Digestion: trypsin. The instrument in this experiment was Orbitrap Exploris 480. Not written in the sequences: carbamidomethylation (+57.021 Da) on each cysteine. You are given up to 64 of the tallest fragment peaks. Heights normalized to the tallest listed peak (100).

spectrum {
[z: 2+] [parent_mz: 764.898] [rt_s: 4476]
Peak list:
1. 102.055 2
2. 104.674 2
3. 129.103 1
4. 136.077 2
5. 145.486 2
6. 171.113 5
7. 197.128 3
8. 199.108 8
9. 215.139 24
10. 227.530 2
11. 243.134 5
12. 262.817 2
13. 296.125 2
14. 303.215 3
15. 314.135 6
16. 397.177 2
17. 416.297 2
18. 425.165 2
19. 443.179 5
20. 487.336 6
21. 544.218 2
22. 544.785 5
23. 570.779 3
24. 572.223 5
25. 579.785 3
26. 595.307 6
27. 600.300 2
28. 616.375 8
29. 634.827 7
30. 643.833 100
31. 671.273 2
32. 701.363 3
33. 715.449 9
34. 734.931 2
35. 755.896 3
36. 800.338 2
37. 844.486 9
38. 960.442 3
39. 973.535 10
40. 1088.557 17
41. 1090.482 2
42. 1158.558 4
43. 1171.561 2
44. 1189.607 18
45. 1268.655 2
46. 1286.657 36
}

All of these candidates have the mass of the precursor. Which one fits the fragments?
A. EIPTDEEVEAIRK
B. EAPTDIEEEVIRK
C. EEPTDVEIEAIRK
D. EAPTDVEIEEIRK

EIPTDEEVEAIRK, choice A. In terms of matched b and y ions, the counts are 14 for A, 2 for B, 6 for C and 2 for D.

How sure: confident, 99%
Fragment assignments:
102.055 a1
129.103 y1-H2O
171.113 int(PT-CO)
199.108 int(PT)
215.139 a2
243.134 b2
296.125 int(PTD-H2O)
303.215 y2
314.135 int(PTD)
416.297 y3
443.179 int(PTDE)
487.336 y4
544.785 y9++
572.223 int(PTDEE)
595.307 y10++
616.375 y5
634.827 y11-H2O++
643.833 y11++
715.449 y6
755.896 p-H2O++
844.486 y7
973.535 y8
1088.557 y9
1189.607 y10
1268.655 y11-H2O
1286.657 y11